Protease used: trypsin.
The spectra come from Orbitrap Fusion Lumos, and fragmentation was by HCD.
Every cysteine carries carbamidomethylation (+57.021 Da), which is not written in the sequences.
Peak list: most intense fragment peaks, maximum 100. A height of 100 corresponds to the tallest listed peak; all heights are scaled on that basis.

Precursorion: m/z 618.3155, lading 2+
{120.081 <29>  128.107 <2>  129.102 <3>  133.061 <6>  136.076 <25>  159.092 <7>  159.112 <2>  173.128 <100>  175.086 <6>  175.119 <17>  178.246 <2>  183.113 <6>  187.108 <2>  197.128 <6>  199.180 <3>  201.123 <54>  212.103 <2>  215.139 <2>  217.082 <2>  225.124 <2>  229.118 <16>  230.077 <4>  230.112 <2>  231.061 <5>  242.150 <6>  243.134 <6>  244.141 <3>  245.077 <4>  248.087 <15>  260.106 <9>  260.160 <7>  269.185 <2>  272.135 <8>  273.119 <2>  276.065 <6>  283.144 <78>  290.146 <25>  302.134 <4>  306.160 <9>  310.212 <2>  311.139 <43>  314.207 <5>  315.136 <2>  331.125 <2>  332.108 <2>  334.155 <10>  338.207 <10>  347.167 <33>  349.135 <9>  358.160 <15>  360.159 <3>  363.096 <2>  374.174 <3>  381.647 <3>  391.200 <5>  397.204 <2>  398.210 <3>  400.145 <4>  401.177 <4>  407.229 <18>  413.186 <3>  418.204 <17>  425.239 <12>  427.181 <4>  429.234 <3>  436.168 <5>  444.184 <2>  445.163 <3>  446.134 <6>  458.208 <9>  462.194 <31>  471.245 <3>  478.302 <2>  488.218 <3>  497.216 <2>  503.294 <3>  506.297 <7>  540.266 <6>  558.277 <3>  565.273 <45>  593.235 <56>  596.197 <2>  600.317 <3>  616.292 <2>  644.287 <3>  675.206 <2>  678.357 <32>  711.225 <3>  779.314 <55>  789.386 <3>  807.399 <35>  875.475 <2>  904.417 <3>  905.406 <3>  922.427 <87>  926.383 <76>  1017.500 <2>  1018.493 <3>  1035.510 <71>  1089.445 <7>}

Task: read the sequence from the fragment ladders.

The precursor is at m/z 618.3155, its charge is 2+, and its neutral mass is 1234.616 Da.

From the C-terminus, the y series, with water plus one proton (19.018) as its origin:
y1 175.119: +156.101 = R
y2 290.146: +115.027 = D
y3 418.204: +128.058 = Q
y4 565.273: +147.069 = F
y5 678.357: +113.084 = L/I
y6 807.399: +129.042 = E
y7 922.427: +115.028 = D
y8 1035.510: +113.083 = L/I
Subtract the last y ion from the whole peptide (MH+): 200.11 = maybe L/I + S, or T + V; order not shown

Starting from a proton (1.007), the b series reads from the N-terminus:
b2 201.123: +200.116 = maybe L/I + S, or T + V; order not shown
b3 314.207: +113.084 = L/I
b4 429.234: +115.027 = D
b5 558.277: +129.043 = E

These steps get as far as <200.116>LDELFQDR, leaving the gaps open. Each L may be isoleucine.

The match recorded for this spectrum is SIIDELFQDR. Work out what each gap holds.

Gap 200.116 -> SI (200.116)
Calculated mass 1234.619 Da; observed 1234.616 Da.

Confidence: 0.99
Fragment annotation:
| m/z | ion |
|---|---|
| 120.081 | Imm-F |
| 173.128 | a2 |
| 175.119 | y1 |
| 183.113 | b2-18 |
| 201.123 | b2 |
| 215.139 | int. EL-28 |
| 217.082 | int. DE-28 |
| 225.124 | int. EL-18 |
| 229.118 | int. ID |
| 243.134 | int. EL |
| 245.077 | int. DE |
| 272.135 | y2-18 |
| 273.119 | y2-17 |
| 290.146 | y2 |
| 314.207 | b3 |
| 358.160 | int. IDE |
| 401.177 | y3-17 |
| 418.204 | y3 |
| 429.234 | b4 |
| 471.245 | int. IIDE |
| 540.266 | b5-18 |
| 558.277 | b5 |
| 565.273 | y4 |
| 678.357 | y5 |
| 789.386 | y6-18 |
| 807.399 | y6 |
| 904.417 | y7-18 |
| 905.406 | y7-17 |
| 922.427 | y7 |
| 1017.500 | y8-18 |
| 1018.493 | y8-17 |
| 1035.510 | y8 |